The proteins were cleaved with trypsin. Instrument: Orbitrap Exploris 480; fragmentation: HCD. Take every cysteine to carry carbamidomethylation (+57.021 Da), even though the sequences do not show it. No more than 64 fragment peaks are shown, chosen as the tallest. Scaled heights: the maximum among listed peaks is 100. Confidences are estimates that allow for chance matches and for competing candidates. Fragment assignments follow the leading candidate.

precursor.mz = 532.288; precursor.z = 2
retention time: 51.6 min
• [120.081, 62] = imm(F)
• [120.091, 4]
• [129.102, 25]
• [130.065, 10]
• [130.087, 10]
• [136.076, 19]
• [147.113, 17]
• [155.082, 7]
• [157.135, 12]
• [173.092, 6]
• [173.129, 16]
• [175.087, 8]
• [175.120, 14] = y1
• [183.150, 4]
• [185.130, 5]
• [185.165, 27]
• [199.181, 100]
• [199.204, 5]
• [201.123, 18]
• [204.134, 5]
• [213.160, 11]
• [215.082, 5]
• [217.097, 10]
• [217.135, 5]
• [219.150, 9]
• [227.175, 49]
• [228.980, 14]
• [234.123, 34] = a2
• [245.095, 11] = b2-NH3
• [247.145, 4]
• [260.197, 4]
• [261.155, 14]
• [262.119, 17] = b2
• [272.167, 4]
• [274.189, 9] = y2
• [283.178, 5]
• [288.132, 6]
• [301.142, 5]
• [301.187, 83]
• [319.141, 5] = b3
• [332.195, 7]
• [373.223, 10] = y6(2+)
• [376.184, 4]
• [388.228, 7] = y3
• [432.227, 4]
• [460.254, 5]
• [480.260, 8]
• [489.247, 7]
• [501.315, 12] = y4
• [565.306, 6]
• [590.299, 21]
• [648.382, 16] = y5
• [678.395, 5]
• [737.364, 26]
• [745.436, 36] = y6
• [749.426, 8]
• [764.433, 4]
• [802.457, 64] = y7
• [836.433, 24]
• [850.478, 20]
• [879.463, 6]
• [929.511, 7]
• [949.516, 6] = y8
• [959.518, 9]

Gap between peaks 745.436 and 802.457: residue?
The step is 57.021; glycine (G) has residue mass 57.021 and matches it.

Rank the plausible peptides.
#1 NFGPFINVR [0.99]

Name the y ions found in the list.
y1, y2, y3, y4, y5, y6, y7 and y8.

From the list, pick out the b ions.
b2 and b3.

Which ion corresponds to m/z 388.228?
The signal at m/z 388.228 is annotated y3: the last 3 residues (NVR), charge 1+.